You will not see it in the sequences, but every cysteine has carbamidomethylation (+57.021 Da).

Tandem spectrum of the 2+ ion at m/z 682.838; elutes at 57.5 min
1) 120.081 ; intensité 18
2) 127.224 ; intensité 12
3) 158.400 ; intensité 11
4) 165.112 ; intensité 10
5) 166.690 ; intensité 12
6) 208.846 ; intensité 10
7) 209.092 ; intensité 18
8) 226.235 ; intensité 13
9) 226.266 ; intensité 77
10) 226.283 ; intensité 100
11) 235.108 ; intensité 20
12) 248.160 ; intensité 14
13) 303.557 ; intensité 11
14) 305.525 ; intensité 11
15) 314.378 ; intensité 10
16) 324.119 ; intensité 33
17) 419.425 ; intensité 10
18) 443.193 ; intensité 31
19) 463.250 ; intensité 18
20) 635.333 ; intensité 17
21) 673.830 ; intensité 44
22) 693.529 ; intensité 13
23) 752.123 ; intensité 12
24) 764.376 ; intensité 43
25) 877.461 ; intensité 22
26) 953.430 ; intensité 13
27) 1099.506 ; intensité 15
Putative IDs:
* QPDFIETASQTK [probable]
PTMs: none | Monoisotopic mass: 1363.6620 Da | Intensity explained: 39% | Cleavages seen: 5 of 11 | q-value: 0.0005 | Organism: Chlamydomonas reinhardtii | Precursor neutral mass: 1363.661 Da | Stretches of unproven order: Q1-F4, T7-A8, S9-Q10, T11-K12
Peaks accounted for:
1) 120.081 ; intensité 18 imm. F
2) 127.224 ; intensité 12 ?
3) 158.400 ; intensité 11 ?
4) 165.112 ; intensité 10 ?
5) 166.690 ; intensité 12 ?
6) 208.846 ; intensité 10 ?
7) 209.092 ; intensité 18 b2-NH3
8) 226.235 ; intensité 13 ?
9) 226.266 ; intensité 77 ?
10) 226.283 ; intensité 100 ?
11) 235.108 ; intensité 20 ?
12) 248.160 ; intensité 14 y2
13) 303.557 ; intensité 11 ?
14) 305.525 ; intensité 11 ?
15) 314.378 ; intensité 10 ?
16) 324.119 ; intensité 33 b3-NH3
17) 419.425 ; intensité 10 ?
18) 443.193 ; intensité 31 ?
19) 463.250 ; intensité 18 y4
20) 635.333 ; intensité 17 y6
21) 673.830 ; intensité 44 parent-H2O^2
22) 693.529 ; intensité 13 ?
23) 752.123 ; intensité 12 ?
24) 764.376 ; intensité 43 y7
25) 877.461 ; intensité 22 y8
26) 953.430 ; intensité 13 ?
27) 1099.506 ; intensité 15 b10-H2O

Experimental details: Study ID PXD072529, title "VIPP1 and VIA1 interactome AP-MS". Species in the dataset: Synechocystis sp. PCC 6803 and Chlamydomonas reinhardtii. Sample details: extract: co-immunoprecipitation eluate, in-gel trypsin digest. Protein cleavage by trypsin. Precursor fragmentation: HCD.